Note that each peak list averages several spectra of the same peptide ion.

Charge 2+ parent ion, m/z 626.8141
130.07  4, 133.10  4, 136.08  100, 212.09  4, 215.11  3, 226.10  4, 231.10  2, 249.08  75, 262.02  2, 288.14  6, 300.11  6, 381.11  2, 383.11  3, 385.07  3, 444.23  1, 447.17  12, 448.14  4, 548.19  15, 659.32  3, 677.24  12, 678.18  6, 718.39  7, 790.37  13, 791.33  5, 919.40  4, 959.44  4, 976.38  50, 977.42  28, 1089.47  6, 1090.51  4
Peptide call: YLGEIETWNK (confidence 0.99)
Theoretical neutral mass: 1251.6136 Da | Bonds covered: 6 of 9 | Order taken from the database: Y1-L2, W8-K10
Marked peaks: 130.07 y1-NH3; 249.08 a2; 447.17 y3; 448.14 y3 iso1; 548.19 y4; 659.32 y5-H2O; 677.24 y5; 678.18 y5 iso1; 790.37 y6; 791.33 y6 iso1; 919.40 y7; 959.44 y8-NH3; 976.38 y8; 977.42 y8 iso1

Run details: Source organism: Zea mays. Method used for fragmentation: HCD. Expect fragment mass errors of up to 0.5 m/z.